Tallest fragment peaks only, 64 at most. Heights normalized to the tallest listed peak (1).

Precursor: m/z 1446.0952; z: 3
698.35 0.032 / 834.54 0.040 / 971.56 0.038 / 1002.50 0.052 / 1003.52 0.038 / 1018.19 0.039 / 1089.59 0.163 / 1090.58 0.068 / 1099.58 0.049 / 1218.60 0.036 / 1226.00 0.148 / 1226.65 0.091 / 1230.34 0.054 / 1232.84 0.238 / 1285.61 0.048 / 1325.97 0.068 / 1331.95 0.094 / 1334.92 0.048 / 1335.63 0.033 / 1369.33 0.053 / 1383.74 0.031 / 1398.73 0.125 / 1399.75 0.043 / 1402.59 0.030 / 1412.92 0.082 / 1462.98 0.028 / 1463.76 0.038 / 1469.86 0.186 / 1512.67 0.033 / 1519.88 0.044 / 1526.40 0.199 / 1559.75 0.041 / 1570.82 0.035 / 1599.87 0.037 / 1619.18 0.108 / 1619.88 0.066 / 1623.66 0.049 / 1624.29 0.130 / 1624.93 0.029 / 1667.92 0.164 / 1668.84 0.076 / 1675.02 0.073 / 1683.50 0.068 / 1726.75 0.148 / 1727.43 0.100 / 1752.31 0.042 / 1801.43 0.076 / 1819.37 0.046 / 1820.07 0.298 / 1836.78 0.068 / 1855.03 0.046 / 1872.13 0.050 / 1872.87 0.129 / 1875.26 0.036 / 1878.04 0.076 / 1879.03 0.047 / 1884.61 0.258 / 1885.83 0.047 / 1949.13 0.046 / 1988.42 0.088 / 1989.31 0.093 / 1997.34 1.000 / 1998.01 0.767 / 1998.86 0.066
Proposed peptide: [TMT6plex]-LPEEWSQWLGGSSWPGYVR[Methyl]PLPPAAIESPAVAAPAYSR
Certainty: more likely than not, 80%
Neutral mass: 4335.264 Da
Peak assignments: 698.35 b4, 971.56 b6, 1002.50 y10, 1003.52 y10 iso1, 1089.59 y11, 1090.58 y11 iso1, 1099.58 b7, 1218.60 y12, 1230.34 b19++, 1232.84 y24++, 1285.61 b8, 1331.95 y37+++ or y13, 1369.33 y26++, 1383.74 b22++, 1398.73 b9, 1399.75 b9 iso1, 1412.92 y27++, 1469.86 y29++, 1512.67 b11, 1526.40 y30++, 1559.75 b26++, 1570.82 y16, 1599.87 b12, 1619.18 y31++, 1624.29 b27++, 1667.92 y17, 1683.50 y32++, 1726.75 y33++, 1801.43 b31++, 1820.07 y34++, 1872.87 b14, 1878.04 y19, 1879.03 y19 iso1, 1884.61 y35++, 1949.13 y36++, 1988.42 y37-H2O++, 1997.34 y37++

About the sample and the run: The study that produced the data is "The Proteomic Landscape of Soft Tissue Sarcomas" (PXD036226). The sample was taken from Homo sapiens. Proteomic profiling of formalin-fixed paraffin-embedded tumour specimens from 321 soft tissue sarcoma patients across 11 histological subtypes, to find molecular subgroups and prognostic signatures. Samples were multiplexed with TMT 11-plex alongside a pooled reference channel and fractionated, so each run holds a mix of patients. Proteins were subjected to digestion with trypsin. Fragment spectra were generated by CID and measured on Orbitrap Fusion Lumos. Fragments were measured at unit resolution, so match them within 0.5 m/z.